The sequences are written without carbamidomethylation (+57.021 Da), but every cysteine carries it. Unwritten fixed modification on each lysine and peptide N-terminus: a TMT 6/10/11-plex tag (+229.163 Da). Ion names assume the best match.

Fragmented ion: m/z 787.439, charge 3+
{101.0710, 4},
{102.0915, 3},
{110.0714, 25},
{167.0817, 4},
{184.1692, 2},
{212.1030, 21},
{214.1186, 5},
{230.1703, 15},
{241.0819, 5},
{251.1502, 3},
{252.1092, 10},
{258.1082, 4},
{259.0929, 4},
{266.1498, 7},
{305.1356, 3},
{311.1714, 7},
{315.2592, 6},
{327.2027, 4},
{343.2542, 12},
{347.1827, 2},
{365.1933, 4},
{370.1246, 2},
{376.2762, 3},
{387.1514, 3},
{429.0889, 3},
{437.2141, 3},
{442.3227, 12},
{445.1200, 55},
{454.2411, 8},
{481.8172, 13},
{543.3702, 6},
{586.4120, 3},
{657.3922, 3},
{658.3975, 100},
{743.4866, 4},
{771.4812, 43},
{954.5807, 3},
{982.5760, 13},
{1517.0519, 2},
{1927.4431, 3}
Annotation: y4 at 454.2411 | b1 +L at 343.2542 | b2 +V at 442.3227 | b3 +T at 543.3702 | b4 +D at 658.3975 | b5 +L at 771.4812 | b7 +PN at 982.5760 | y4-NH3 at 437.2141 | a1 at 315.2592 | a5 at 743.4866 | a7 at 954.5807 | int. PN at 212.1030 | int. NV at 214.1186 | int. EE-H2O at 241.0819 | int. IH at 251.1502 | int. HN at 252.1092 | int. QE at 258.1082 | int. EE at 259.0929 | int. PNV at 311.1714 | int. IVN at 327.2027 | int. NIH at 365.1933 | int. QEE at 387.1514 | immonium Q at 101.0710 | immonium H at 110.0714 | tag ion at 230.1703
Candidates, best first: {"LVTDLPNVQEEIVNIHNAL": "high"}
Modified residues: only the fixed ones; Elemental formula: C102[13C]4H175N26[15N]O33; Matched intensity: 75%; Cleavages seen: 7 of 18; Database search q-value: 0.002; Cleavage: one end was not made by the enzyme

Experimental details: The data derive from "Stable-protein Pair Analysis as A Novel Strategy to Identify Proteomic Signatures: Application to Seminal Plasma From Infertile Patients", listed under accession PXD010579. organism=Homo sapiens. Conditions of this sample: material: seminal plasma. The protease used was trypsin. Tandem mass spectra were obtained on LTQ Orbitrap Velos by means of HCD fragmentation.